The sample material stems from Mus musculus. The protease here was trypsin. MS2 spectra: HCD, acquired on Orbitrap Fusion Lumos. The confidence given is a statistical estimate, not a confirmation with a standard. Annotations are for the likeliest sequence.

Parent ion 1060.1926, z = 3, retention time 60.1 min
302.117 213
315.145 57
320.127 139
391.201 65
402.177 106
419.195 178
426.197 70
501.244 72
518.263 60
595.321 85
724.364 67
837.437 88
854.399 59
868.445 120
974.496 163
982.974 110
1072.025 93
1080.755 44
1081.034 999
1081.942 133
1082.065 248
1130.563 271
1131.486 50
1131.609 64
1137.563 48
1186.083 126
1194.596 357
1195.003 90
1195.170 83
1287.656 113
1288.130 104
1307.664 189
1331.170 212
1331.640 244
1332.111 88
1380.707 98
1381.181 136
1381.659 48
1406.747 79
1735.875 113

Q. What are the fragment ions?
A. 595.321 y4 | 724.364 y5 +E | 837.437 y6 +L | 974.496 y7 +H | 1137.563 y8 +Y | 1194.596 y9 +G | 1307.664 y10 +I | 1406.747 y11 +V | 1735.875 y15 | 868.445 y15^2 | 982.974 y17^2 +ND | 1081.034 y19^2 +PV | 1130.563 y20^2 +V | 1287.656 y22^2 +WQ | 1331.170 y23^2 +S | 1380.707 y24^2 +V | 320.127 b3 +STM | 419.195 b4 +V | 518.263 b5 +V | 1072.025 y19-H2O^2 | 1186.083 y21-NH3^2 | 302.117 b3-H2O | 391.201 a4 | 315.145 internal-WQ | 402.177 internal-SWQ | 426.197 internal-PVND | 501.244 internal-VSWQ

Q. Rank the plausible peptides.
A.
* STMVVSWQVPVNDGGSQVIGYHLEYKER (almost certain, 99%)

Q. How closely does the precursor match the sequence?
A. Theory gives m/z 1060.1924; the error is then +0.2 ppm.

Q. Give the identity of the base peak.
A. The annotation at m/z 1081.034 is y19^2, which stands for the last 19 residues (PVNDGGSQVIGYHLEYKER), charge 2+.